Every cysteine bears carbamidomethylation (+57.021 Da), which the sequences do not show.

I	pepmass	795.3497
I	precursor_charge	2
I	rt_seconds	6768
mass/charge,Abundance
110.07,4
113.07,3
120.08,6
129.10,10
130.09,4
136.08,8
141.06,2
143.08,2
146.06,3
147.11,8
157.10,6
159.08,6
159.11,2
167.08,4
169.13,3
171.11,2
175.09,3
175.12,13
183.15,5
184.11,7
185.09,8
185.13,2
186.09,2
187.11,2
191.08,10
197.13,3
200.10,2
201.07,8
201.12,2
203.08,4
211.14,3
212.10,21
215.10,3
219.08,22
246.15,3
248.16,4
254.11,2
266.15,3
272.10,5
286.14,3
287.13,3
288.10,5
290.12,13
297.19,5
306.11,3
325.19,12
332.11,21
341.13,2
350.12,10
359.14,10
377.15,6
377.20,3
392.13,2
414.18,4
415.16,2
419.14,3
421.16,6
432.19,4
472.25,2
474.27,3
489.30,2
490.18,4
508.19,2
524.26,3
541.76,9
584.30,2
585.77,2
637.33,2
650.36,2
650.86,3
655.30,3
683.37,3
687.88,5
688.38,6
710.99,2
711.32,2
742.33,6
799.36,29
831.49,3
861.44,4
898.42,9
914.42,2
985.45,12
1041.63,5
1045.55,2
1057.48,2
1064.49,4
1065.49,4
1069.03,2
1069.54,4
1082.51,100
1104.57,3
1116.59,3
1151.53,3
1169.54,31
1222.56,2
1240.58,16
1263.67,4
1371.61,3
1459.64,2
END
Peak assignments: 175.12 = y(1) +R; 246.15 = y(2) +A; 377.20 = y(3) +M; 524.26 = y(4) +F; 655.30 = y(5) +M; 742.33 = y(6) +S; 799.36 = y(7) +G; 898.42 = y(8) +V; 985.45 = y(9) +S; 1082.51 = y(10) +P; 541.76 = y(10)^2; 1169.54 = y(11) +S; 1240.58 = y(12) +A; 1371.61 = y(13) +M; 219.08 = b(2) +MS; 350.12 = b(3) +M; 421.16 = b(4) +A; 508.19 = b(5) +S; 1064.49 = y(10)-H2O; 1065.49 = y(10)-NH3; 1151.53 = y(11)-H2O; 1222.56 = y(12)-H2O; 201.07 = b(2)-H2O; 332.11 = b(3)-H2O; 490.18 = b(5)-H2O; 191.08 = a(2); 129.10 = internal-VG-CO; 141.06 = internal-AS-H2O; 157.10 = internal-VG; 159.08 = internal-AS; 159.11 = internal-SV-CO; 167.08 = internal-SP-H2O; 175.09 = internal-MA-CO; 185.09 = internal-SP; 187.11 = internal-SV; 203.08 = internal-MA; 272.10 = internal-SMA-H2O; 290.12 = internal-SMA; 377.15 = internal-SMAS; 120.08 = immonium F
Ranking:
1) MSMASPSVGSMFMAR - 99%
Chemical formula: C65H108N18O20S4
Precursor error: -1.4 ppm
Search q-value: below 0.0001
Protein match: Keratin 5 (LOC115584555, A0A671UA90)
Observed mass: 1588.685 Da
Order not fixed by the main ion series: M1-S2

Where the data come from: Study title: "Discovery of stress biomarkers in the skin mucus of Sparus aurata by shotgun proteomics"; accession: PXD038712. Derived from Sparus aurata. Conditions of this sample: material: skin mucus; treatment: hypoxia. Protein digestion was performed with trypsin. Instrument = Q Exactive.